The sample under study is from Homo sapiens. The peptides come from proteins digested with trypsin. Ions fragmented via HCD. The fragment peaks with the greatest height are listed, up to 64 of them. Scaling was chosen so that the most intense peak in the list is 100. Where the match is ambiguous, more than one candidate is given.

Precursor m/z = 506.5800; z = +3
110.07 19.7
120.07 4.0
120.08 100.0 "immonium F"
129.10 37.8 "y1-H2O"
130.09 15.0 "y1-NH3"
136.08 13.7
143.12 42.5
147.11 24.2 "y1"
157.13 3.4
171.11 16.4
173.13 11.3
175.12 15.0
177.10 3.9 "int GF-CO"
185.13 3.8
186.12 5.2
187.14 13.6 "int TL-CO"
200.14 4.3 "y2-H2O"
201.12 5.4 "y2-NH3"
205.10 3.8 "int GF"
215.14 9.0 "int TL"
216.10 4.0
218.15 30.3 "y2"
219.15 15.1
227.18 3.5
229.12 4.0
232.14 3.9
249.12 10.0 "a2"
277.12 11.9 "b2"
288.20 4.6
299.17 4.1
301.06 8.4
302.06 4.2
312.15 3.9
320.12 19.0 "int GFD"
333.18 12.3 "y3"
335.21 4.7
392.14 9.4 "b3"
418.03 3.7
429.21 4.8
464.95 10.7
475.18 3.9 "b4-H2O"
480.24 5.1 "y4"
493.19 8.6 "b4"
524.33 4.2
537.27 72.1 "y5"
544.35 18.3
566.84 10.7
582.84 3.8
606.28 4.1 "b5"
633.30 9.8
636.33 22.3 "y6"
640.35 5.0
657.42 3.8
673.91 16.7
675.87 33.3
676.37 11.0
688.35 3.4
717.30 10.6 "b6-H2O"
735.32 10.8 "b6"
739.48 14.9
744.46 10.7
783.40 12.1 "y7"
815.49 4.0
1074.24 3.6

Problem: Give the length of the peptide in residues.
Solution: The peptide has 13 residues.

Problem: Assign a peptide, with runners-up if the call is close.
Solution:
  FEDTLEFVGFDAK	0.90

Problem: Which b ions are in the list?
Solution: b2, b3, b4, b5 and b6.

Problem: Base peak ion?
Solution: m/z 120.08: immonium F, the immonium ion of phenylalanine.

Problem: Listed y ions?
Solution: y1, y2, y3, y4, y5, y6 and y7.

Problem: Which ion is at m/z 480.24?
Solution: The peak at m/z 480.24 is y4: the last 4 residues (FDAK), charge 1+.